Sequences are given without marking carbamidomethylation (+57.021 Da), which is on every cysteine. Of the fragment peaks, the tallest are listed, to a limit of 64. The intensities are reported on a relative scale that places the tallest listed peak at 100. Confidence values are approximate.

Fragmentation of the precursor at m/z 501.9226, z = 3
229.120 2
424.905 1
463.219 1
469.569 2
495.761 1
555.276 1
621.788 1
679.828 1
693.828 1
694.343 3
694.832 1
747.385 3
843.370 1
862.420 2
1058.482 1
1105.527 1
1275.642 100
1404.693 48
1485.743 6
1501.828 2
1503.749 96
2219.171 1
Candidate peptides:
#1 VEGLDKDGEK[hydroxyisobutyryl]EAK - fair, 80%
#2 VEGLDKDGEKEAK[hydroxyisobutyryl] - speculative, 5%
Protein: Alpha-2-macroglobulin receptor-associated protein (Lrpap1, P55302)
Protein positions: 101-113
Taxon: Mus musculus
Precursor neutral mass: 1502.746 Da
Peak assignments, assuming the first:
b2: 229.120
b9-18^2+: 463.219
y8^2+: 495.761
y12-17^2+: 694.343
y6: 747.385
y7: 862.420
y9: 1105.527
y11: 1275.642
y12: 1404.693

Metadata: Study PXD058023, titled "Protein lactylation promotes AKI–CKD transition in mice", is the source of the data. Sample species: Mus musculus. Recorded for this sample: material: kidney. Protease for the digest: trypsin. Acquisition instrument: timsTOF Pro. Where isotope peaks gave a fragment's charge, it was converted to its singly charged m/z.